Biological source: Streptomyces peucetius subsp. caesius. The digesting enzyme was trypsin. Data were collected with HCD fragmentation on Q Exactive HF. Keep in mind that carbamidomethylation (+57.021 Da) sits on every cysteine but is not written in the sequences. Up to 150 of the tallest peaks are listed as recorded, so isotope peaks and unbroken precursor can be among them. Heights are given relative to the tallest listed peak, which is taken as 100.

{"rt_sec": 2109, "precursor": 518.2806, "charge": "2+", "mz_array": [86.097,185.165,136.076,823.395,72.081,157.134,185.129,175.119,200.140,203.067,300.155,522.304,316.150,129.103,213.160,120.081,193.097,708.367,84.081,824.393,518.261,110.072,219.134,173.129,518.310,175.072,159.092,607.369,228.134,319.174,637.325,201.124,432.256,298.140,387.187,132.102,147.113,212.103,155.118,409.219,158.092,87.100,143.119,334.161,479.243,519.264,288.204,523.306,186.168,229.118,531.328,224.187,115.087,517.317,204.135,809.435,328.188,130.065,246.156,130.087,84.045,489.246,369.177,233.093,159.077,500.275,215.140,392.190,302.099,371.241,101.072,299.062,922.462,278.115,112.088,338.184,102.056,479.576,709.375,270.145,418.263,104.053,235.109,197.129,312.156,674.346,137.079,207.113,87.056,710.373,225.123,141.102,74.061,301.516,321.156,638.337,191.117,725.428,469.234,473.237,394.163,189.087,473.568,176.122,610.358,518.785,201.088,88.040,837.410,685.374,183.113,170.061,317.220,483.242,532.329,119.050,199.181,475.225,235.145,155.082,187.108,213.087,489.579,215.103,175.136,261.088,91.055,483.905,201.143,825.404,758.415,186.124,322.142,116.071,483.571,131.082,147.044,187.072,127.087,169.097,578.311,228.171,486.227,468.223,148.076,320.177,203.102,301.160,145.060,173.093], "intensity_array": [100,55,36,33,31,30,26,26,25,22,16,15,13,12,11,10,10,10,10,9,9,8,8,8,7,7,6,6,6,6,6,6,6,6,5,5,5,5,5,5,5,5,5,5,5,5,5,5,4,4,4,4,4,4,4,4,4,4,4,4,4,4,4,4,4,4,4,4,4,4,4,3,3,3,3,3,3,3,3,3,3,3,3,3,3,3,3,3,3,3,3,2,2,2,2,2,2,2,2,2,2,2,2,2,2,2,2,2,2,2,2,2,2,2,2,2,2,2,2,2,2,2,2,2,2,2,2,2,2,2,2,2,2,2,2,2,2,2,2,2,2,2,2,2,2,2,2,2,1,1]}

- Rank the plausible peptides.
  LVDADIAYR
Certainty: 99%
Could also be: n/a

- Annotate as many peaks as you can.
  immonium V 72.081 | immonium L/I 86.097 | immonium L/I M+1 87.100 | immonium D 88.040 | immonium R-NH3 112.088 | immonium Y 136.076 | immonium Y M+1 137.079 | IA-CO internal 157.134 | y1-NH3 158.092 | DA-CO internal 159.077 | y1 175.119 | y1 M+1 176.122 | IA internal 185.129 | a2 185.165 | a2 M+1 186.168 | DA internal 187.072 | VD-CO internal 187.108 | DI-CO internal 201.124 | AY-CO internal 207.113 | b2 213.160 | VD internal 215.103 | DI internal 229.118 | AY internal 235.109 | ADI internal 300.155 | ADI internal M+1 301.160 | DAD internal 302.099 | y2-NH3 321.156 | b3 328.188 | y2 338.184 | y3-NH3 392.190 | y3 409.219 | y4 522.304 | y4 M+1 523.306 | y5 637.325 | y6 708.367 | y6 M+1 709.375 | y6 M+2 710.373 | y7 823.395 | y7 M+1 824.393 | y8 922.462

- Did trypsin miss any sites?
  Zero.

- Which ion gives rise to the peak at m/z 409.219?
  m/z 409.219 is y3: the last 3 residues (AYR), charge 1+.

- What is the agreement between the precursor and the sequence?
  The deviation from the calculated m/z of 518.2771 is +6.7 ppm.